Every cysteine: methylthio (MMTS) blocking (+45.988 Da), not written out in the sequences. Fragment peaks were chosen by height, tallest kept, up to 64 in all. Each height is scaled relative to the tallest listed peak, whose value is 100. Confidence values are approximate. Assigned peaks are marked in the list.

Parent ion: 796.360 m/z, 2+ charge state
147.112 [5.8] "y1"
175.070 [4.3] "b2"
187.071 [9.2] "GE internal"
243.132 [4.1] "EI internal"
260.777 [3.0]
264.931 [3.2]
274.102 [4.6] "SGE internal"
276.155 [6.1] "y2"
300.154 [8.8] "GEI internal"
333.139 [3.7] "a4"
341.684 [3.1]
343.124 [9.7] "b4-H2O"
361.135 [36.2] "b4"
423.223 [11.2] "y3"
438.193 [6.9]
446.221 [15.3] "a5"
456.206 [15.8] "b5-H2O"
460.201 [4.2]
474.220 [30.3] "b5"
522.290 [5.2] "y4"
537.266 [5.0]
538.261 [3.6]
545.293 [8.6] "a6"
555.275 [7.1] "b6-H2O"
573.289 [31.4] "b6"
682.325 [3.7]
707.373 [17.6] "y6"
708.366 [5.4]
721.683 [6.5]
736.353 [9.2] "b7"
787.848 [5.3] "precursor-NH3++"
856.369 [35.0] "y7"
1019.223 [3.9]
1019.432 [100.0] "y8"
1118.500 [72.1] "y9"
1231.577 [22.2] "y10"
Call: SSGEIVYCGQVFEK
Match confidence: 99%
Bond coverage: 10 of 13; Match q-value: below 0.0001; Source protein: Large ribosomal subunit protein eL20 (RPL18A, Q02543); Protein positions: 57-70; Taxon: Homo sapiens

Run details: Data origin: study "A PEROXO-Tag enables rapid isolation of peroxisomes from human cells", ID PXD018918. Derived from Homo sapiens. The study introduces a peroxisome-targeted 3XHA epitope tag (PEROXO-Tag) and an anti-HA immunoprecipitation workflow for rapid isolation of peroxisomes from HEK293T cells, characterised by proteomics. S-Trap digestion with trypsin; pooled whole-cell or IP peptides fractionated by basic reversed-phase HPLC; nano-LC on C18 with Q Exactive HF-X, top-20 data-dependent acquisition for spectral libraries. The sample: strain: HEK293T; material: whole-cell lysate; extract: none (whole-cell digest); pool: Control-PEROXO and HA-PEROXO cells combined, high pH fractionated. Proteolysis was carried out with trypsin. Note that the instrument was Q Exactive HF-X.